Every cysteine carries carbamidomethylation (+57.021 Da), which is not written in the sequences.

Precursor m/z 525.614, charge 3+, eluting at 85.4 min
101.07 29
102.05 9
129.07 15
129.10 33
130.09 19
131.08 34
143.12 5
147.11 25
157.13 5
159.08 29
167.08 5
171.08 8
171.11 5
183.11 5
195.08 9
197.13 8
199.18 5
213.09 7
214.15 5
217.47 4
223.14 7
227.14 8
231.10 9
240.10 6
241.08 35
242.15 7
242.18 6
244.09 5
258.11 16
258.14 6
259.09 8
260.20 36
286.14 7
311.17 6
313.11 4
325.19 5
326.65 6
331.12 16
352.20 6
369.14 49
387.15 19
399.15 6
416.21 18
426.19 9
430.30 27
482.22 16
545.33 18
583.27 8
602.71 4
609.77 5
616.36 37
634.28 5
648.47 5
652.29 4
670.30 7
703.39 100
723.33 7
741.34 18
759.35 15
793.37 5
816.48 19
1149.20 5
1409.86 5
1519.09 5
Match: EEQLTSALSADGILK
Certainty: 0.99
Alternatives: none close
Elemental formula: C67H115N17O26; Monoisotopic mass: 1573.8199 Da; Intensity explained: 78%; Backbone bonds with an ion: 9 of 14; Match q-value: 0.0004; Source protein: Bm16888 (Bm16888, A0A0H5SQC3); Location: 123-137; Taxon: Brugia malayi; Observed mass: 1573.820 Da
Fragment ions:
101.07 29 immonium Q
102.05 9 a_1
129.07 15 unassigned
129.10 33 y_1-H2O
130.09 19 y_1-NH3
131.08 34 int(SA-CO)
143.12 5 int(GI-CO)
147.11 25 y_1
157.13 5 unassigned
159.08 29 int(SA)
167.08 5 unassigned
171.08 8 unassigned
171.11 5 int(GI)
183.11 5 unassigned
195.08 9 unassigned
197.13 8 unassigned
199.18 5 unassigned
213.09 7 unassigned
214.15 5 int(QL-CO)
217.47 4 unassigned
223.14 7 unassigned
227.14 8 unassigned
231.10 9 a_2
240.10 6 int(EQ-H2O)
241.08 35 b_2-H2O
242.15 7 int(QL)
242.18 6 y_2-H2O
244.09 5 int(ADG)
258.11 16 int(EQ)
258.14 6 unassigned
259.09 8 b_2
260.20 36 y_2
286.14 7 int(DGI)
311.17 6 unassigned
313.11 4 unassigned
325.19 5 unassigned
326.65 6 unassigned
331.12 16 int(SADG)
352.20 6 y_7++
369.14 49 b_3-H2O
387.15 19 b_3
399.15 6 unassigned
416.21 18 unassigned
426.19 9 unassigned
430.30 27 y_4
482.22 16 b_4-H2O
545.33 18 y_5
583.27 8 b_5-H2O
602.71 4 unassigned
609.77 5 unassigned
616.36 37 y_6
634.28 5 unassigned
648.47 5 unassigned
652.29 4 unassigned
670.30 7 b_6-H2O
703.39 100 y_7
723.33 7 unassigned
741.34 18 b_7-H2O
759.35 15 b_7
793.37 5 unassigned
816.48 19 y_8
1149.20 5 unassigned
1409.86 5 unassigned
1519.09 5 unassigned

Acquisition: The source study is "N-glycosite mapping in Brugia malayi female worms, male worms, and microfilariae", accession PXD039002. The sample was obtained from Brugia malayi. Recorded for this sample: material: whole worms; time: adult female; treatment: PNGase F deglycosylation in 18O water; extract: total tryptic peptides (no enrichment). Proteins were digested with trypsin. Instrument: Q Exactive, HCD.